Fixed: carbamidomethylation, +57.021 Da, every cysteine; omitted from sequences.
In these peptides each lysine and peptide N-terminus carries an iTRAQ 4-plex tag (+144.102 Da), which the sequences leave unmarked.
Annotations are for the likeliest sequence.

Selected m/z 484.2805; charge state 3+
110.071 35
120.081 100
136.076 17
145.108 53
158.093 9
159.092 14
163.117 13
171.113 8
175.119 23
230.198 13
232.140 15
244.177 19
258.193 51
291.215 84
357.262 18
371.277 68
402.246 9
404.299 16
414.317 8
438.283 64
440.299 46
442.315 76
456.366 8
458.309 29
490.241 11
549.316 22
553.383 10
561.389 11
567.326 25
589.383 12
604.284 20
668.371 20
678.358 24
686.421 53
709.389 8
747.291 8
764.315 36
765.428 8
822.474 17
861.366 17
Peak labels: {"291.22": "y1", "438.28": "y2", "567.33": "y3", "668.37": "y4", "765.43": "y5", "244.18": "b1", "357.26": "b2", "458.31": "b3", "686.42": "b5", "549.32": "y3-H2O", "440.30": "b3-H2O", "553.38": "b4-H2O", "120.08": "immonium F", "145.11": "whole tag"}
Possible sequences:
#1 VLTIDPTEFK: very likely
Modified residues: only the fixed ones | Monoisotopic mass: 1449.8323 Da | Error: -8.7 ppm | Intensity explained: 50% | Cleavages seen: 8 of 9 | Protein's organism: Mus musculus

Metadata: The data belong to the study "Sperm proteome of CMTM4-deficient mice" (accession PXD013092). The sample was prepared from Mus musculus. Sample conditions: material: sperm; itraq mix: Cmtm4 knockout and wild type. The digest was prepared with trypsin. Which instrument? Q Exactive.